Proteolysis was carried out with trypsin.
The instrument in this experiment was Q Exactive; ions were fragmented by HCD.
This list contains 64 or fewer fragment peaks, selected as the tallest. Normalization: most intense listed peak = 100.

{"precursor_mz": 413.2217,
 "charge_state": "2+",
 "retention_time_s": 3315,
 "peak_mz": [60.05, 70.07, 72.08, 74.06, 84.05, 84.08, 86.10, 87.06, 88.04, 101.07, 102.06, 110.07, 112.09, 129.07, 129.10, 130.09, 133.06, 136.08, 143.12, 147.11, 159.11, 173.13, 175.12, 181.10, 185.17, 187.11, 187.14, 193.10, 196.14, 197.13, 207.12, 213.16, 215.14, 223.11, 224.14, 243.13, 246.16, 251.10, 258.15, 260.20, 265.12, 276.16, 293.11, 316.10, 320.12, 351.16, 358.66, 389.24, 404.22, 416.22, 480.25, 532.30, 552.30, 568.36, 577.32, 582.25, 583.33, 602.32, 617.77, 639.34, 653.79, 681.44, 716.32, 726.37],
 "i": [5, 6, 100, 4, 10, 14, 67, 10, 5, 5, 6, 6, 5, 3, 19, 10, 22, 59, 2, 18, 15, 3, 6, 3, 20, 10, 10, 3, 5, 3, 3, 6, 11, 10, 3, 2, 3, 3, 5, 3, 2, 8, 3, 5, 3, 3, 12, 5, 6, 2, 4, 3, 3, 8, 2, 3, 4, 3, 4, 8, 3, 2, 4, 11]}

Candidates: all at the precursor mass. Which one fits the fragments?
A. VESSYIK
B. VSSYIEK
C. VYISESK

The peptide is VSSYIEK (B). Matched b and y ion counts: 3 for A, 7 for B and 2 for C.

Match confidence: 99%
Fragment ions: immonium S (60.05), immonium V (72.08), immonium E-H2O (84.05), immonium K-NH3 (84.08), immonium L/I (86.10), immonium E (102.06), y1-H2O (129.10), y1-NH3 (130.09), immonium Y (136.08), y1 (147.11), a2 (159.11), b2 (187.11), int IE-CO (215.14), int SY-CO (223.11), int IE (243.13), int SY (251.10), y2-H2O (258.15), y2 (276.16), y3 (389.24), y4 (552.30), y5 (639.34), y6 (726.37)